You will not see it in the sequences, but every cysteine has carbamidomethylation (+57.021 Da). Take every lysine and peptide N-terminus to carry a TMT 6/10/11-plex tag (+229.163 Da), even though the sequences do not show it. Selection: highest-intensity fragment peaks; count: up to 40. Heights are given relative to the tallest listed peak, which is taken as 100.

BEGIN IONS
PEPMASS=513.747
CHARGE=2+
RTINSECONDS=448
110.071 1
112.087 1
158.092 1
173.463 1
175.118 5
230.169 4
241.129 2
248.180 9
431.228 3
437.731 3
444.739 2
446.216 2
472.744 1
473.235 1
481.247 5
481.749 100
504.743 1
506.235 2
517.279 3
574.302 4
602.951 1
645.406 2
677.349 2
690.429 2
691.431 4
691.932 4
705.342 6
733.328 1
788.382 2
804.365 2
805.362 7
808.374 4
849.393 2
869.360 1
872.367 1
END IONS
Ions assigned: 112.087 immonium R-NH3 | 158.092 y1-NH3 | 175.118 y1 | 230.169 intact tag | 446.216 y4-CH4SO | 481.749 prec-CH4SO 2+ | 504.743 prec-H2O 2+ | 517.279 b3 | 574.302 b4 | 677.349 a5 | 705.342 b5 | 788.382 b6-CH4SO
Matches:
1. GTEGMM(ox)R [fairly high, 85%]
2. GTEGM(ox)MR [very low, 5%]
Too few site-determining ions to place the modification firmly.
Modifications: oxidation on M6; Molecular formula: C37[13C]4H72N11[15N]O14S2; Theoretical neutral mass: 1025.4837 Da; Bonds covered: 4 of 6; From protein: CTP synthase (CTHT_0000390, G0RXU2); Position in protein: 381-387; Measured neutral mass: 1025.479 Da; Stretches of unproven order: G1-E3

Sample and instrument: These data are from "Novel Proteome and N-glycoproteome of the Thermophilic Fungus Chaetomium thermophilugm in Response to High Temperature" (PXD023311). Source species: Thermochaetoides thermophila. Recorded for this sample: strain: CGMCC 3.17990; material: mycelium; medium: CCM medium; time: 3 days growth; temperature: 30, 50 and 55 °C mixed in one TMT set; fraction: 9. Proteins were proteolysed with trypsin. Spectra from Q Exactive Plus, fragmentation method HCD.